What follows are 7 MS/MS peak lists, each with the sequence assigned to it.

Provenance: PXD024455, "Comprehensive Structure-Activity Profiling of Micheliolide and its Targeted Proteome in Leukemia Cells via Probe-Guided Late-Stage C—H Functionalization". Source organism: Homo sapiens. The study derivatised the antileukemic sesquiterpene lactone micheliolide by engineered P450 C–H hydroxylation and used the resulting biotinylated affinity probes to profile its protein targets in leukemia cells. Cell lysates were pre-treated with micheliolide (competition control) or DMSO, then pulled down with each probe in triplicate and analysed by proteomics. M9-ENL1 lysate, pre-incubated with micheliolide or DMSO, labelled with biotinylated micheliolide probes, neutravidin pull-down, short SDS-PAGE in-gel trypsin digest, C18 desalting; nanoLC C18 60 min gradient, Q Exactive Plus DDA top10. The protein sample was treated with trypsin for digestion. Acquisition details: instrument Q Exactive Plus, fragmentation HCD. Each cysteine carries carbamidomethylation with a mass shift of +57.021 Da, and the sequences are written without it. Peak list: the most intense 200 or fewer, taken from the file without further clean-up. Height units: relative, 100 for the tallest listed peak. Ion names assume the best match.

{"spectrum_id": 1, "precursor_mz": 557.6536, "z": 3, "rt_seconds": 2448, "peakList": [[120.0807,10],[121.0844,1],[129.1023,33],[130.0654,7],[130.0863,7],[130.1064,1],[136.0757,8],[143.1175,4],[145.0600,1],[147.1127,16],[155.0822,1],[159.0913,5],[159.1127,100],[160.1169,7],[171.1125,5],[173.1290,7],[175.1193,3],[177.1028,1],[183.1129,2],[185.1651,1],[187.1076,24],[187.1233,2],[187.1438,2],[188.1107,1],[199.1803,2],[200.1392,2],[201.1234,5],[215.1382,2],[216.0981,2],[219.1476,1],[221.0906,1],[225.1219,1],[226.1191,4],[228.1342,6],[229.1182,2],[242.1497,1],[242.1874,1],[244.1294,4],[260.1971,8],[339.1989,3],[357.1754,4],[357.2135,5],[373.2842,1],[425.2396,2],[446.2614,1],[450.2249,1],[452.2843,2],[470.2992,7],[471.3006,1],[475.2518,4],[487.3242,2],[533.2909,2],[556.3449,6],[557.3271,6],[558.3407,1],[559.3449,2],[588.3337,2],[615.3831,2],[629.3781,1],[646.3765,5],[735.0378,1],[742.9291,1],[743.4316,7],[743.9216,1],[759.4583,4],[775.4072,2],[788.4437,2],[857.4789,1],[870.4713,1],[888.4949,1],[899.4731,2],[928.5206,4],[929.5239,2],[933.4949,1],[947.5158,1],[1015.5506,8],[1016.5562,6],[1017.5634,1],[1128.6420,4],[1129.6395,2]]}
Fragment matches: 129.1023 y1-H2O | 130.0863 y1-NH3 | 130.1064 y1-H2O isotope | 147.1127 y1 | 159.1127 a2 | 160.1169 a2 isotope | 173.1290 int LS-CO | 183.1129 int LS-H2O | 187.1076 b2 | 187.1438 y3^2 | 188.1107 b2 isotope | 200.1392 int NI-CO | 201.1234 int LS | 228.1342 int NI | 229.1182 int LD | 242.1874 y2-H2O | 244.1294 int DK | 260.1971 y2 | 357.2135 int LDK | 373.2842 y3 | 470.2992 y4-NH3 | 471.3006 y4-NH3 isotope | 487.3242 y4 | 615.3831 y5 | 742.9291 y13^2 | 743.4316 b7 | 857.4789 y7 | 928.5206 b9 | 929.5239 b9 isotope | 1015.5506 y9 | 1016.5562 y9 isotope | 1017.5634 y9 2nd isotope | 1128.6420 y10 | 1129.6395 y10 isotope
Likeliest peptide: SVLDKLSANQQNILK
Conf.: confident
Formula: C72H127N21O24; Theoretical neutral mass: 1669.9363 Da; Share of listed intensity explained: 70%; Protein: Transmembrane protein 33 (TMEM33, P57088); Residues: 144-158; Stretches of unproven order: S1-V2, L3-K5

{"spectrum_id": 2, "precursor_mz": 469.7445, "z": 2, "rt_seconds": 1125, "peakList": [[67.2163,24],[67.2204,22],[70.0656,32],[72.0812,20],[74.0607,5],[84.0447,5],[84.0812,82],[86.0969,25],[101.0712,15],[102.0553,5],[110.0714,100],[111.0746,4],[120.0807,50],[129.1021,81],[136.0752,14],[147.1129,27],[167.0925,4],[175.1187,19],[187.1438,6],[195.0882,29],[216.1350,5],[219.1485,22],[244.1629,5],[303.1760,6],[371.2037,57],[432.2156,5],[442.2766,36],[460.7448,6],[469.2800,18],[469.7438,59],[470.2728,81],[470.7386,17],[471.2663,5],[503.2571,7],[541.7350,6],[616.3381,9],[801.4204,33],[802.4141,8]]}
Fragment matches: 84.0447 imm. E-H2O | 86.0969 imm. L/I | 101.0712 imm. Q | 102.0553 imm. E | 110.0714 imm. H | 111.0746 imm. H isotope | 167.0925 a2 | 175.1187 y1 | 195.0882 b2 | 303.1760 y3 | 432.2156 y4 | 460.7448 precursor-H2O^2 | 469.7438 precursor^2 | 503.2571 y5 | 616.3381 y6 | 801.4204 y8
Likeliest peptide: HGQLAEAGR
Conf.: confident
Formula: C38H63N15O13; Theoretical neutral mass: 937.4730 Da; Share of listed intensity explained: 35%; Protein: Probable E3 ubiquitin-protein ligase HERC1 (HERC1, Q15751); Residues: 4007-4015; Stretches of unproven order: A7-G8

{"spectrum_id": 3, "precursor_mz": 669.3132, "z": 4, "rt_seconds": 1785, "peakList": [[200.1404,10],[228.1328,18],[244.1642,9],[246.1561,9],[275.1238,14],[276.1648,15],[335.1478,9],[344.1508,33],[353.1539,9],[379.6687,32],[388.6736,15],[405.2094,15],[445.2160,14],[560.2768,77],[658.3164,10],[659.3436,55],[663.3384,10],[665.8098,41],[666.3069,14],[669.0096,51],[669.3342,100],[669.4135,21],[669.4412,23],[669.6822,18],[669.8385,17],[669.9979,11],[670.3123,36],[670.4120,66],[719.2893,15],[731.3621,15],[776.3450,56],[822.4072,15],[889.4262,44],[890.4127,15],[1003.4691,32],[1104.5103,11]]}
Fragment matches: 200.1404 int IN-CO | 228.1328 int IN | 275.1238 b2 | 276.1648 y2 | 344.1508 b6-H2O^2 | 353.1539 b6^2 | 379.6687 b7-H2O^2 | 388.6736 b7^2 | 405.2094 y3 | 445.2160 b8^2 | 665.8098 y11^2 | 666.3069 y11^2 isotope | 776.3450 b7 | 889.4262 b8 | 1003.4691 b9 | 1104.5103 y9
Likeliest peptide: HHNQSTAINLNNPESQSM(+15.99)HLETR
Conf.: fairly confident
Formula: C108H172N38O40S; Theoretical neutral mass: 2673.2314 Da; Share of listed intensity explained: 39%; Protein: Eukaryotic translation initiation factor 3 subunit A (EIF3A, Q14152); Residues: 211-233; Stretches of unproven order: N3-T6, L10-N12, P13-E14, S15-L20, T22-R23

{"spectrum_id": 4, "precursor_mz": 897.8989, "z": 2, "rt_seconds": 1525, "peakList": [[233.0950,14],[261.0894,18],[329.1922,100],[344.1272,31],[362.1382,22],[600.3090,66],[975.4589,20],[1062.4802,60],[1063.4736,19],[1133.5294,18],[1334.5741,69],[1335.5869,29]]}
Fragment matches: 233.0950 a2 | 261.0894 b2 | 329.1922 y3 | 344.1272 b3-H2O | 362.1382 b3 | 600.3090 y6 | 975.4589 y10 | 1062.4802 y11 | 1133.5294 y12 | 1334.5741 y14 | 1335.5869 y14 isotope
Likeliest peptide: METVSNASSSSNPSSPGR
Conf.: fairly confident
Formula: C69H115N23O31S; Theoretical neutral mass: 1793.7850 Da; Share of listed intensity explained: 96%; Protein: Sister chromatid cohesion protein PDS5 homolog B (PDS5B, Q9NTI5); Residues: 1152-1169; Stretches of unproven order: M1-E2, S5-N6, S9-N12, P13-S15, P16-R18

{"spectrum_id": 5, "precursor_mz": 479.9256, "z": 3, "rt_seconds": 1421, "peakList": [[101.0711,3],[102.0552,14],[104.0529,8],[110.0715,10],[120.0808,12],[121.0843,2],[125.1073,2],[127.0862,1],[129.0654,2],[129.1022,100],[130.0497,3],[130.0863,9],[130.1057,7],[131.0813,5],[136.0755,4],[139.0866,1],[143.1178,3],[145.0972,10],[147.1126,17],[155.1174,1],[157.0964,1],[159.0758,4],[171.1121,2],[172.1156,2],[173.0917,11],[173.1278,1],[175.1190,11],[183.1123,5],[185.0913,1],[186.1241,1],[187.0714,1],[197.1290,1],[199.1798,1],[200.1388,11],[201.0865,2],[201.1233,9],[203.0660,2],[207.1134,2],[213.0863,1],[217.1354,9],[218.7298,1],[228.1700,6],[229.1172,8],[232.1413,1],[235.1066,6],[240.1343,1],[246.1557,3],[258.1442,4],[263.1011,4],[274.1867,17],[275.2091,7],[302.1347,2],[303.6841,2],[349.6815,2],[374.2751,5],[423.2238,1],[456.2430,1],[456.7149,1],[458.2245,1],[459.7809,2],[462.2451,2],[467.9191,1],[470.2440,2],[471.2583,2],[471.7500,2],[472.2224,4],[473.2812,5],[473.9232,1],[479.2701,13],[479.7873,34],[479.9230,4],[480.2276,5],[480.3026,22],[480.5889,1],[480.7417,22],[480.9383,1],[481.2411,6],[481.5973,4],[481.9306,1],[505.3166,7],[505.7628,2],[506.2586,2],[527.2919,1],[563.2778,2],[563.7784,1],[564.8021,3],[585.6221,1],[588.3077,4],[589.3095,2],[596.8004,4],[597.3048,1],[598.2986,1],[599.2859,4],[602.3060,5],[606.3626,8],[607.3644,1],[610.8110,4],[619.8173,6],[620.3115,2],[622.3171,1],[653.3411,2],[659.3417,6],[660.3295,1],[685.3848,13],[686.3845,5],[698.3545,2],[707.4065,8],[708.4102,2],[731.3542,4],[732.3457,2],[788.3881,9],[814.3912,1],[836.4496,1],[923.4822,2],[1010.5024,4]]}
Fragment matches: 102.0552 imm. E | 104.0529 imm. M | 129.1022 y1-H2O | 130.0863 y1-NH3 | 130.1057 y1-H2O isotope | 147.1126 y1 | 183.1123 b2-NH3 | 200.1388 b2 | 258.1442 b5^2 | 275.2091 y2 | 303.6841 y5^2 | 374.2751 y3 | 456.2430 y12^3 | 458.2245 b9-H2O^2 | 462.2451 y8^2 | 473.9232 precursor-H2O^3 | 479.9230 precursor^3 | 505.3166 y4 | 505.7628 y9^2 | 563.2778 y10^2 | 563.7784 y10^2 isotope | 602.3060 b6 | 606.3626 y5 | 607.3644 y5 isotope | 610.8110 y11-H2O^2 | 619.8173 y11^2 | 707.4065 y6 | 708.4102 y6 isotope | 731.3542 b7 | 814.3912 b8-H2O | 836.4496 y7 | 923.4822 y8 | 1010.5024 y9
Likeliest peptide: AKLDSSETTMVKK
Conf.: confident
Formula: C60H108N16O22S; Theoretical neutral mass: 1436.7545 Da; Share of listed intensity explained: 41%; Protein: SUMO-activating enzyme subunit 1 (SAE1, Q9UBE0); Residues: 197-209; Stretches of unproven order: none

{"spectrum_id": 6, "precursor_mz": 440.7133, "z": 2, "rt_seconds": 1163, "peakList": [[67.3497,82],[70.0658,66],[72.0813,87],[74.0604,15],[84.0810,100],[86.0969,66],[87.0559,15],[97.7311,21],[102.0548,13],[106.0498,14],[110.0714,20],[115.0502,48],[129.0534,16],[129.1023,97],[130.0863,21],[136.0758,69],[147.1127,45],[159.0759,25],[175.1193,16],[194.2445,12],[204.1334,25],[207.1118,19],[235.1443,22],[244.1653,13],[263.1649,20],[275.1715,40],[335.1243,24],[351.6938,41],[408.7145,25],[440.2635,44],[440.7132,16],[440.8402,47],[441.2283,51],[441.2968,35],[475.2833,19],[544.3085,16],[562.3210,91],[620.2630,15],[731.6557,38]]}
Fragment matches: 84.0810 imm. K-NH3 | 86.0969 imm. L/I | 87.0559 a2 | 115.0502 b2 | 129.1023 y1-H2O | 130.0863 y1-NH3 | 147.1127 y1 | 204.1334 y2 | 275.1715 y3 | 408.7145 precursor-CH4SO^2 | 440.7132 precursor^2 | 475.2833 y5 | 544.3085 y6-H2O | 562.3210 y6
Likeliest peptide: GGGM(+15.99)SSLAGK
Conf.: confident
Formula: C34H61N11O14S; Theoretical neutral mass: 879.4120 Da; Share of listed intensity explained: 43%; Protein: E3 ubiquitin-protein ligase DTX3L (DTX3L, Q8TDB6); Residues: 509-518; Stretches of unproven order: G3-M4, S6-L7

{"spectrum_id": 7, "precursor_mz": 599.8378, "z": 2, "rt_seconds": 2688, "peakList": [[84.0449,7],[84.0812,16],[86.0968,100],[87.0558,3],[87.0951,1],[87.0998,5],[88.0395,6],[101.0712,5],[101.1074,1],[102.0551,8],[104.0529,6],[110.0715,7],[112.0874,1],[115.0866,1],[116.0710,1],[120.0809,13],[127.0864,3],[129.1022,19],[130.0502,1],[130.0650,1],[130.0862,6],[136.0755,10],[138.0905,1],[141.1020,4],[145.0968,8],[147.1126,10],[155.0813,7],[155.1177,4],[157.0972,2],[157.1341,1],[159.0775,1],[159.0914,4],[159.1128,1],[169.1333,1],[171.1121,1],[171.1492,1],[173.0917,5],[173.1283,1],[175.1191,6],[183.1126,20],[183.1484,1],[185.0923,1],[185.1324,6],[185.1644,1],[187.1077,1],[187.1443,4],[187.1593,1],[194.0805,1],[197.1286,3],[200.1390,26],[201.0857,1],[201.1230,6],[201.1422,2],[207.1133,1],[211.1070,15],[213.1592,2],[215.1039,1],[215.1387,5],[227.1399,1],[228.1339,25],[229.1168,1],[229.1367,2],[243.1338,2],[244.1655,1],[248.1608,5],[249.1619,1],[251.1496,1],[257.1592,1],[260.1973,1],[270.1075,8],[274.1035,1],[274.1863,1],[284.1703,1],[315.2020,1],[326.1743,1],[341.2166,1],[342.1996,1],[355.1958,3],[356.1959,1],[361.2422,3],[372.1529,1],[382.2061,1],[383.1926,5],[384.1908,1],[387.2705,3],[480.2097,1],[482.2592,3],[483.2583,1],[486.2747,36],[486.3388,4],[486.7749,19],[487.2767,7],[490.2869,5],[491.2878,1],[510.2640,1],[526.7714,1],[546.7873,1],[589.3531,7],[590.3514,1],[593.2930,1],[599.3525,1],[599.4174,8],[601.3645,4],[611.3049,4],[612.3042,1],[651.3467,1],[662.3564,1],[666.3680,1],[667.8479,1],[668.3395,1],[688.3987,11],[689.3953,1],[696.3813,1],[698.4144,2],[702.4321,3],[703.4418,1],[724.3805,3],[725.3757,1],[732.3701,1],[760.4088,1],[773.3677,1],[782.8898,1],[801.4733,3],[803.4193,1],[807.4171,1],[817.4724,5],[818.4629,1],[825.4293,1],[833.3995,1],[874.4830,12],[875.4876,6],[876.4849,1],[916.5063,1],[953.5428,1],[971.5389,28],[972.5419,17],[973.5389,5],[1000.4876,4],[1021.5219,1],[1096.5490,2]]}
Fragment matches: 84.0449 imm. E-H2O | 84.0812 imm. K-NH3 | 86.0968 imm. L/I | 87.0558 imm. N | 87.0998 imm. L/I isotope | 88.0395 imm. D | 101.1074 imm. K | 102.0551 imm. E | 127.0864 int PG-CO | 129.1022 y1-H2O | 130.0862 y1-NH3 | 147.1126 y1 | 155.0813 int PG | 185.1644 int IV-CO | 187.1443 int LT-CO | 197.1286 int LT-H2O | 200.1390 a2 | 201.1230 int DI-CO | 201.1422 a2 isotope | 211.1070 b2-NH3 | 213.1592 int IV | 215.1387 int LT | 228.1339 b2 | 229.1168 int DI | 229.1367 b2 isotope | 243.1338 int EL | 248.1608 y2 | 249.1619 y2 isotope | 270.1075 int PGD | 342.1996 int IVE | 361.2422 y3 | 382.2061 b4 | 383.1926 int PGDI | 480.2097 b5-NH3 | 482.2592 int PGDIV | 483.2583 int PGDIV isotope | 486.2747 y9^2 | 486.7749 y9^2 isotope | 487.2767 y9^2 2nd isotope | 490.2869 y4 | 491.2878 y4 isotope | 589.3531 y5 | 590.3514 y5 isotope | 593.2930 b6-NH3 | 611.3049 int PGDIVE | 612.3042 int PGDIVE isotope | 702.4321 y6 | 703.4418 y6 isotope | 817.4724 y7 | 874.4830 y8 | 875.4876 y8 isotope | 876.4849 y8 2nd isotope | 953.5428 y9-H2O | 971.5389 y9 | 972.5419 y9 isotope | 973.5389 y9 2nd isotope
Likeliest peptide: LNPGDIVELTK
Conf.: confident
Formula: C53H91N13O18; Theoretical neutral mass: 1197.6605 Da; Share of listed intensity explained: 70%; Protein: Proto-oncogene vav (VAV1, P15498); Residues: 619-629; Stretches of unproven order: L1-N2